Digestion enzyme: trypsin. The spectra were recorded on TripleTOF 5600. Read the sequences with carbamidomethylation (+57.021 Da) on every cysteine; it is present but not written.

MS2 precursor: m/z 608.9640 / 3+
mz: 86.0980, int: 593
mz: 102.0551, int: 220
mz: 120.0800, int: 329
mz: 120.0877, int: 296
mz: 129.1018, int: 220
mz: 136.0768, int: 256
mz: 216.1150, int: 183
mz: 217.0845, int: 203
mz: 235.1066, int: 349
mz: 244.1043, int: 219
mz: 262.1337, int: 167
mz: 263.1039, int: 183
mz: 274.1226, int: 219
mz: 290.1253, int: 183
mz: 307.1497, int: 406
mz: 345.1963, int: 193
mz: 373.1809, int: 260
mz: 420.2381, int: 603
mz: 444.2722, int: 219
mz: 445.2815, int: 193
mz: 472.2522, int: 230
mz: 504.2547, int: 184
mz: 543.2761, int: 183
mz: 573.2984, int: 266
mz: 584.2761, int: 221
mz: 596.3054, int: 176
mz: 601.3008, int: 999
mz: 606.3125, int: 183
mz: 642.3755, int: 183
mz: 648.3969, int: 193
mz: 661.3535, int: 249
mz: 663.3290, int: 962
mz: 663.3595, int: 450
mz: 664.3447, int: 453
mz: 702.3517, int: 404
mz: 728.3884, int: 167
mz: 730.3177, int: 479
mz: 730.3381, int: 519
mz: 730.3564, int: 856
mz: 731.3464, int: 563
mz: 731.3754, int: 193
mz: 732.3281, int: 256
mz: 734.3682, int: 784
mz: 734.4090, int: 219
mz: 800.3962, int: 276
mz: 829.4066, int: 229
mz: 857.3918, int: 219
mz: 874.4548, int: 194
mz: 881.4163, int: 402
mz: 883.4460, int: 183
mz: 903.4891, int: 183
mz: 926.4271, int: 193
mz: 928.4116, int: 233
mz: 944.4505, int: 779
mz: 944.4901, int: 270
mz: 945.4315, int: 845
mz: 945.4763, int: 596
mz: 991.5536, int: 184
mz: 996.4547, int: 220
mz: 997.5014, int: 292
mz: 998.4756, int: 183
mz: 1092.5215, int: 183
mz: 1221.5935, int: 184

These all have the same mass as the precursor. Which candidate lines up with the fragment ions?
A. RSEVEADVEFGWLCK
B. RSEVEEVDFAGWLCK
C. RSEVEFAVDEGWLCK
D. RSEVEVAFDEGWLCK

B (RSEVEEVDFAGWLCK). Per candidate, the matched b and y ions number 5 for A, 11 for B, 5 for C and 5 for D.

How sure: 99%
Marked peaks:
mz,ion
86.0980,immonium L/I
102.0551,immonium E
120.0800,immonium F
129.1018,y1-H2O
373.1809,b3
472.2522,b4
573.2984,a5
584.2761,b5-NH3
601.3008,b5
606.3125,y4
663.3290,y5
730.3381,b6
734.3682,y6
829.4066,b7
881.4163,y7
926.4271,b8-H2O
944.4505,b8
996.4547,y8